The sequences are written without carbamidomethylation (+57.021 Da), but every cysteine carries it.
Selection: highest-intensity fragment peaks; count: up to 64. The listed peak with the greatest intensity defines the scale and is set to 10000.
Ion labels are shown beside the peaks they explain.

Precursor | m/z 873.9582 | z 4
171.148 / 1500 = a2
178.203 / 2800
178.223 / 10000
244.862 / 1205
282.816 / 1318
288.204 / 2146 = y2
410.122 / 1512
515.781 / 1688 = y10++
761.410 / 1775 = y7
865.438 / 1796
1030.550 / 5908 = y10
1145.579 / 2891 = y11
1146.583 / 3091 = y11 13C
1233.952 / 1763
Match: VVSQYSSLLSPMSVNAVMK(gg)VIDPATATSVDLR
Match confidence: weak, 60%
Runners-up: other (weak, 40%)

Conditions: This sample is of Homo sapiens origin. Sample conditions: strain: HEK293T; material: cells; genotype: mysterin RING finger mutant (H4014N) overexpression; extract: K-ε-GG ubiquitin remnant peptide enrichment. The sample was digested using trypsin. Mass spectrometer: Orbitrap Fusion Lumos. Fragmentation method: HCD.